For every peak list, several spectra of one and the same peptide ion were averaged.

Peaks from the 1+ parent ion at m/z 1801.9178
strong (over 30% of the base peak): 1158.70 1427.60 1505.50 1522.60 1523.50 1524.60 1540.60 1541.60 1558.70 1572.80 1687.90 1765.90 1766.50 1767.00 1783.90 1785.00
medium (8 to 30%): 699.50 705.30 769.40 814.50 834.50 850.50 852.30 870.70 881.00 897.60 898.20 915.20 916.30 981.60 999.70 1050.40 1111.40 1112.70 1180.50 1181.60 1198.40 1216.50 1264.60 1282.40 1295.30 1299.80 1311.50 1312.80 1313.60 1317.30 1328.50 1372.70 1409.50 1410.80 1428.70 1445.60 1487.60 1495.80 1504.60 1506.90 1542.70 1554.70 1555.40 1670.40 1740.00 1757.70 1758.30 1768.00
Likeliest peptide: GGDTVTLNETDLTQIPK (almost certain)
Elemental formula: C76H128N20O30; Monoisotopic mass: 1800.9105 Da; Cleavages seen: 9 of 16; Protein match: Acid stress chaperone HdeB (hdeB, P0AET2); Location: 66-82
Peaks accounted for: 699.50 [y6]; 814.50 [y7]; 1158.70 [y10]; 1216.50 [b12]; 1372.70 [y12]; 1427.60 [b14-H2O]; 1428.70 [b14-H2O iso1]; 1445.60 [b14]; 1540.60 [b15-H2O]; 1541.60 [b15-H2O iso1]; 1558.70 [b15]; 1572.80 [y14]; 1687.90 [y15]; 1783.90 [prec-H2O]

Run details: Species sampled: Escherichia coli. Fragmentation: CID. Fragment m/z values are accurate only to about 0.5.